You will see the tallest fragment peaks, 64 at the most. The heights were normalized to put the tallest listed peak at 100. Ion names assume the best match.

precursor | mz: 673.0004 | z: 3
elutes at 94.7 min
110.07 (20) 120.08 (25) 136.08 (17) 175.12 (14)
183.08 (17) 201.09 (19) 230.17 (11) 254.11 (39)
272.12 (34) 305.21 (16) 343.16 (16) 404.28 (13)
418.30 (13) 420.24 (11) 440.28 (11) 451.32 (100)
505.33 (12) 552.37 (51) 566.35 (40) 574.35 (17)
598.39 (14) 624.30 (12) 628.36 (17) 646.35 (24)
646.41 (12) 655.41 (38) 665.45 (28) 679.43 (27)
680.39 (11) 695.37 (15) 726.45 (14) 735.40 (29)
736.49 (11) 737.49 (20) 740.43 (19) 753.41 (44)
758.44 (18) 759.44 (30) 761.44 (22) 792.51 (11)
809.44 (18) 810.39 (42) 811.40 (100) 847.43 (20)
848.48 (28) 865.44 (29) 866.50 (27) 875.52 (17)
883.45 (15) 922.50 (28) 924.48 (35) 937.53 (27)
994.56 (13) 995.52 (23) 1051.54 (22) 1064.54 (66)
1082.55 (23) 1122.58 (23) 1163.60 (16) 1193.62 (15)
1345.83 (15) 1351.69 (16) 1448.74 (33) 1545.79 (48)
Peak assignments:
* 175.12 = y1+ +R
* 646.35 = y5+
* 759.44 = y6+ +L
* 922.50 = y7+ +Y
* 1051.54 = y8+ +E
* 1122.58 = y9+ +A
* 1193.62 = y10+ +A
* 1351.69 = y12+ +GT
* 1448.74 = y13+ +P
* 1545.79 = y14+ +P
* 201.09 = b2+ +(ac)-AS
* 272.12 = b3+ +A
* 343.16 = b4+ +A
* 183.08 = b2-H2O+
* 254.11 = b3-H2O+
* 136.08 = Imm-Y
Candidate sequences:
- (ac)-ASAAEPPGTAAEYLQELTR (firm)
Calculated mass: 2015.9800 Da
Mass error: -0.3 ppm
Explained intensity: 25%
Cleavages seen: 13 of 18
Taxon: Rattus norvegicus
Precursor neutral mass: 2015.979 Da

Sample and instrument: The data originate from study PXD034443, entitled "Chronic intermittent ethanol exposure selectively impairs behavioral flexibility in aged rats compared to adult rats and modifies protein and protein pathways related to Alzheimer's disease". The biological source of the sample is Rattus norvegicus. Digested with trypsin. Mass spectrometer: Q Exactive HF.